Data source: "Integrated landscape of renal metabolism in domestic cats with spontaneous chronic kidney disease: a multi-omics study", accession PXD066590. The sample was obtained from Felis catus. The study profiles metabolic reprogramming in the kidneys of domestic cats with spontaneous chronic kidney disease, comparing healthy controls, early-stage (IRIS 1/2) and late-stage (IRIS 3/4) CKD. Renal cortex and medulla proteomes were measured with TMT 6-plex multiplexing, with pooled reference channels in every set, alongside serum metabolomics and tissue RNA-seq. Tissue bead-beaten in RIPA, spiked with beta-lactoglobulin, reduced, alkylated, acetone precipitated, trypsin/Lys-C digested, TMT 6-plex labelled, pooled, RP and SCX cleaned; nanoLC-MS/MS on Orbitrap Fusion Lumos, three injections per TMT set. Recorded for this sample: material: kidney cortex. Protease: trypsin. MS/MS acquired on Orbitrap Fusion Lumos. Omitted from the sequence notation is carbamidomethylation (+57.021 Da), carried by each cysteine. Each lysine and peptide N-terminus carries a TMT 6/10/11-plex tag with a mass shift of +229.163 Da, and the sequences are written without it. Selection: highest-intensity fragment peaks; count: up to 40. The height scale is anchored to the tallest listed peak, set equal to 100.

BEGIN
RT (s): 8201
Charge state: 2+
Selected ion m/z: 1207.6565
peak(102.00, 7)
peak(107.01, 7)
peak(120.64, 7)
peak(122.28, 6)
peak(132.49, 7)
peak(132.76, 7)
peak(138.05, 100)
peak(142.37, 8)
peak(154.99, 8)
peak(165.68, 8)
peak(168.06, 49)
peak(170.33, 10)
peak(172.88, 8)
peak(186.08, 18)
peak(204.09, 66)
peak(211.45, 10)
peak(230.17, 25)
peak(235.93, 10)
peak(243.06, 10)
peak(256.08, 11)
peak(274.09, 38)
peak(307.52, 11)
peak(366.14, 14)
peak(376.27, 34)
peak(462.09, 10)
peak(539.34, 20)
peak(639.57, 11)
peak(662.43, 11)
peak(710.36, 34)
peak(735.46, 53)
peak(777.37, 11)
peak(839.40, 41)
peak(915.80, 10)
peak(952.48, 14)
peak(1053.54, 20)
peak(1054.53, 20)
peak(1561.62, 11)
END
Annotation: 230.17 intact tag, 376.27 y1, 539.34 y2, 710.36 b4, 735.46 y4, 839.40 b5, 952.48 b6, 1053.54 b7
Proposed sequence: TYTDELTPIESTVPVYK
ID confidence: 90%
Next best: none
Mods: only the fixed ones | Precursor error: -2.1 ppm | Matched intensity: 32% | Order taken from the database: T1-D4, P8-V13, P14-V15